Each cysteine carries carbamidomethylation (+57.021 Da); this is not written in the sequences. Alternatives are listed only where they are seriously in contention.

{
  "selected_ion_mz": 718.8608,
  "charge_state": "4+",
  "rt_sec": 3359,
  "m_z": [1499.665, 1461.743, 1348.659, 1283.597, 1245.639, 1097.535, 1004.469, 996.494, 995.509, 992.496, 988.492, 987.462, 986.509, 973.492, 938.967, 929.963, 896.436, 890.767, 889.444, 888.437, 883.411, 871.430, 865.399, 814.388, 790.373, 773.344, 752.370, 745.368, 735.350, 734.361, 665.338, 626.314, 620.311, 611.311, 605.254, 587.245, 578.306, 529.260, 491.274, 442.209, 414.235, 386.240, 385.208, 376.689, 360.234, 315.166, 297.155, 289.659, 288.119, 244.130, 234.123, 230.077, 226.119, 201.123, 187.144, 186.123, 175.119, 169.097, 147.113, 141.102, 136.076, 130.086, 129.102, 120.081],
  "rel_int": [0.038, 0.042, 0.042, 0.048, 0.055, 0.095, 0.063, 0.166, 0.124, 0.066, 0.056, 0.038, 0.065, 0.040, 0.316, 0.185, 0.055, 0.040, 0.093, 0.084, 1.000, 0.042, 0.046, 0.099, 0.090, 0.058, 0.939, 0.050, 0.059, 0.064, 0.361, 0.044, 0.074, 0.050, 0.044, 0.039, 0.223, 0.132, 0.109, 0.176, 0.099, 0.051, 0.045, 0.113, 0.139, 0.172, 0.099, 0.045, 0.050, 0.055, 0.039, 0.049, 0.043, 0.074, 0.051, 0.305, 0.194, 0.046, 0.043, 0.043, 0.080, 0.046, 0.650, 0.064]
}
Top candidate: GKEVDNFVDKLKSEGETIMSSSMGKR
Confidence in the match: 0.99
Runners-up: none
Modified residues: none; Formula: C120H202N34O43S2; Source protein: Coatomer subunit delta (ARCN1, P48444); Location: 232-257; Protein's organism: Homo sapiens; Measured neutral mass: 2871.414 Da
Marked peaks: y8 at 883.41; y7 at 752.37; y6 at 665.34; b17^2+ at 938.97; b2 at 186.12; y5 at 578.31; y1 at 175.12; b17-H2O^2+ at 929.96; y8^2+ at 442.21; b3 at 315.17; y9 at 996.49; y3 at 360.23; b5 at 529.26; b18^2+ at 995.51; y7^2+ at 376.69; y4 at 491.27; y15^2+ at 814.39; b3-H2O at 297.16; b4 at 414.24; y10 at 1097.54; b8 at 889.44; b7 at 790.37; b16^2+ at 888.44; y18^2+ at 992.50; b18-H2O^2+ at 986.51; y7-H2O at 734.36; imm. F at 120.08; b9 at 1004.47; y7-NH3 at 735.35; b7-NH3 at 773.34; y24^3+ at 896.44; b11 at 1245.64; int. DK at 244.13; a4 at 386.24; int. GET at 288.12; int. DN at 230.08; y12 at 1283.60; y8-H2O at 865.40; b2-NH3 at 169.10; y5^2+ at 289.66; b17^3+ at 626.31; b8-H2O at 871.43

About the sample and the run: Organism(s): Homo sapiens. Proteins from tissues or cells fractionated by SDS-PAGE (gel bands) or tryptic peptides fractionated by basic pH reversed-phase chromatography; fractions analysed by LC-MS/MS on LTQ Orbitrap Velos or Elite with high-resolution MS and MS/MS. Sample conditions: clinical group: histologically normal; time: fetal; material: testis; extract: basic reversed-phase peptide fractionation; method: basic reversed-phase fractionation, LTQ Orbitrap Elite; fraction: 23. The enzyme used for digestion was trypsin. For these spectra the fragmentation method was HCD.